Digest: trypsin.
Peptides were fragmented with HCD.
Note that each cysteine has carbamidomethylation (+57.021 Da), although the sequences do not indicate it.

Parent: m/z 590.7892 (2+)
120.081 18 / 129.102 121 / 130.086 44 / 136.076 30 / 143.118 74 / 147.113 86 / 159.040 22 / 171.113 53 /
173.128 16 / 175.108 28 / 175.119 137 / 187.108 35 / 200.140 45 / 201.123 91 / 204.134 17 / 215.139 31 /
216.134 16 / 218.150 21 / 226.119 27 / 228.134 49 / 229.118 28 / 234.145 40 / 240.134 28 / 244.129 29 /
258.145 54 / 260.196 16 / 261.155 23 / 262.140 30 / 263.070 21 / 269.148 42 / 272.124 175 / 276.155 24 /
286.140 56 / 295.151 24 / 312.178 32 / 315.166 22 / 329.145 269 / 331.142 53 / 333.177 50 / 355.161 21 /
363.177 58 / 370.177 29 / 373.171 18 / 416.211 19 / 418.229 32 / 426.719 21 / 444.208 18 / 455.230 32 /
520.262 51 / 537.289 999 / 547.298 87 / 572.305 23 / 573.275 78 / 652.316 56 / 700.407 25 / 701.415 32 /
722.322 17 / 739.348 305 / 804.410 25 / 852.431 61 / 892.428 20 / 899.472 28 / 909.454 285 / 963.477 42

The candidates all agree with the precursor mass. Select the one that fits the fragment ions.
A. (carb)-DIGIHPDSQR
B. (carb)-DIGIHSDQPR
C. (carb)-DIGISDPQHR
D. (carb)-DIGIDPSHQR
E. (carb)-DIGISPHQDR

C
The matched b and y ions number 10 for A, 10 for B, 13 for C, 10 for D and 11 for E.

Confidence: 99%
Explained peaks:
143.118: int IG-CO
159.040: b1+
171.113: int IG
173.128: int IS-CO
175.119: y1+
201.123: int IS
226.119: int PQ
240.134: int GIS-H2O
244.129: a2+
258.145: int GIS
272.124: b2+
295.151: y2-NH3+
312.178: y2+
329.145: b3+
363.177: int PQH
370.177: y6++
373.171: int GISD
426.719: y7++
455.230: y8++
520.262: y4-NH3+
537.289: y4+
652.316: y5+
722.322: y6-NH3+
739.348: y6+
852.431: y7+
892.428: y8-NH3+
909.454: y8+